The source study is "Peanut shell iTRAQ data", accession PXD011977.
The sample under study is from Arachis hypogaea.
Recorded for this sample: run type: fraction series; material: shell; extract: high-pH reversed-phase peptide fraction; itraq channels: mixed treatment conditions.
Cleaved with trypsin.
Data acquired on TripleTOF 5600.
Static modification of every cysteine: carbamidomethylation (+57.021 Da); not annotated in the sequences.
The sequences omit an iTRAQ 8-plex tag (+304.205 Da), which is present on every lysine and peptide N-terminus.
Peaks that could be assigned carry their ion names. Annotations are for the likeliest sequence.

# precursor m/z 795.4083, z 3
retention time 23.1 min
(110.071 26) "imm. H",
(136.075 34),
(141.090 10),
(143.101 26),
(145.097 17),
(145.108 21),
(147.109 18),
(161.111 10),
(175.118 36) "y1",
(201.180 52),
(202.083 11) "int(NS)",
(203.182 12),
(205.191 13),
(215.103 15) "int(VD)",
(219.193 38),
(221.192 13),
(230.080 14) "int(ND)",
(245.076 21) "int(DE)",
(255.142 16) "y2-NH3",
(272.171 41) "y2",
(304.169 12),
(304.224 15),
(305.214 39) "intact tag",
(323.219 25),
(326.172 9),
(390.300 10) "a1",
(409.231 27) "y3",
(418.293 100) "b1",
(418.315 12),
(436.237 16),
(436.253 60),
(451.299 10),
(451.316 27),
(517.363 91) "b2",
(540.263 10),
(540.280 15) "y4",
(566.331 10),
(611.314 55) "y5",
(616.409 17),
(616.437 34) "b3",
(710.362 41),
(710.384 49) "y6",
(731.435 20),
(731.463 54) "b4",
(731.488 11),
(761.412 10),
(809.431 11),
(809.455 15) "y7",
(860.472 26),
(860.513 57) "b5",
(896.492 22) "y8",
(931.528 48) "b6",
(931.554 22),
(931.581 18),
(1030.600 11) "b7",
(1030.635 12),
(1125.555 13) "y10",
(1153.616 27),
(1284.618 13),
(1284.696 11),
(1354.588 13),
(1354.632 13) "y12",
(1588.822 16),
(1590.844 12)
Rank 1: LVVDEAVNDDNSVVAMHPR [99%]
Molecular formula: C94[13C]7H166N29[15N]O34S
Bonds covered: 16 of 18
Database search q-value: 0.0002
Source protein: Cell division cycle protein 48 (Ahy_B03g068556, A0A445AAD7)
Position in protein: 31-49
Taxon: Arachis hypogaea